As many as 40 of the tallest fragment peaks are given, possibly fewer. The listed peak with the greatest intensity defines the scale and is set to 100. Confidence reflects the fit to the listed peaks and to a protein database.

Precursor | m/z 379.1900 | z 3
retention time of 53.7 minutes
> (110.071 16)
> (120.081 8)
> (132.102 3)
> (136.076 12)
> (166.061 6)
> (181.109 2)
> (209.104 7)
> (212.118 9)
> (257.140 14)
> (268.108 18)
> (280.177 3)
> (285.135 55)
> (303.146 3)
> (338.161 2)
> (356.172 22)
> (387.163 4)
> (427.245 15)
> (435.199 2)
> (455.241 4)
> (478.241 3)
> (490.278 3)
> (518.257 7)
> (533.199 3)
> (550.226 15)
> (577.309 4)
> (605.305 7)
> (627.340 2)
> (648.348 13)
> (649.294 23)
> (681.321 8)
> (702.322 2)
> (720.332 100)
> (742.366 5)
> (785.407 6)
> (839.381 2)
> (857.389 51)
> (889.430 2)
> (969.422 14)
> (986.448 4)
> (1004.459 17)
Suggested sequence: FHAVYRDDL, firm
Modifications: none
Chemical formula: C52H74N14O15
Precursor mass error: +2.1 ppm
Bonds covered: 6 of 8
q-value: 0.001
Source protein: Protein S100-A8 (S100A8, P05109)
Location: 26-34
Species: Homo sapiens
Order not shown by the fragments: F1-H2, R6-D7
Annotation:
m/z 110.071: imm(H)
m/z 120.081: imm(F)
m/z 132.102: y1
m/z 136.076: imm(Y)
m/z 257.140: a2
m/z 285.135: b2
m/z 338.161: b3-H2O
m/z 356.172: b3
m/z 387.163: internal-RDD
m/z 427.245: a4
m/z 435.199: internal-YRD
m/z 455.241: b4
m/z 490.278: internal-AVYR
m/z 518.257: y4
m/z 550.226: internal-YRDD
m/z 681.321: y5
m/z 889.430: b7
m/z 986.448: b8-H2O
m/z 1004.459: b8

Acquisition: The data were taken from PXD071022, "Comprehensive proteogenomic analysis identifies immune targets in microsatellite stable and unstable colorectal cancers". The sample originates from Homo sapiens. Sample details: material: primary tumor tissue (colon); clinical group: colorectal adenocarcinoma; extract: HLA class I peptides (W6/32 immunoprecipitation). Protease: none. Tandem mass spectra were obtained on Orbitrap Ascend.